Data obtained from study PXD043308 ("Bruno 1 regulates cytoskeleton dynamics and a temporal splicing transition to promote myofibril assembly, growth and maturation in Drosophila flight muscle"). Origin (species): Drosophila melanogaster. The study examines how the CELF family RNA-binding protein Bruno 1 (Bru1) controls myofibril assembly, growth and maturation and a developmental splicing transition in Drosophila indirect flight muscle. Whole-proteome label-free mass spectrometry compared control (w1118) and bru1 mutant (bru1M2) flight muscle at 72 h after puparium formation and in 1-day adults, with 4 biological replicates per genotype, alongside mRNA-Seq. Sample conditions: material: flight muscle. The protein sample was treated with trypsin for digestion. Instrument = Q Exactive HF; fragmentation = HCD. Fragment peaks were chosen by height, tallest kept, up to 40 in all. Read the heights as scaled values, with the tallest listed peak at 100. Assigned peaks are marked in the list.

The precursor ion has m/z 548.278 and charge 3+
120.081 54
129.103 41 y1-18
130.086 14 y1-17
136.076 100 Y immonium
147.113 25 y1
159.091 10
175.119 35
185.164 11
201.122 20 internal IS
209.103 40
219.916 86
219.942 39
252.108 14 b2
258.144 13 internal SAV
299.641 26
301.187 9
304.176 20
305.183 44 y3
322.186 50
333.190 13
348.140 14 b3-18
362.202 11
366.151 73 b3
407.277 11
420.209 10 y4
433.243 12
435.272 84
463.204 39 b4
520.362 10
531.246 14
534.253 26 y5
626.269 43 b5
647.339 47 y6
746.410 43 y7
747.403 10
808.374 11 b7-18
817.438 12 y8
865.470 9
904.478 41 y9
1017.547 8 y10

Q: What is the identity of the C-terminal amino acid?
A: Lysine [K].

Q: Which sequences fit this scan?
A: HNNPYISAVLNDGTK
Match probability: 0.99

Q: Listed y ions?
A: y1, y3, y4, y5, y6, y7, y8, y9 and y10.

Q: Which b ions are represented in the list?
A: b2, b3, b4 and b5.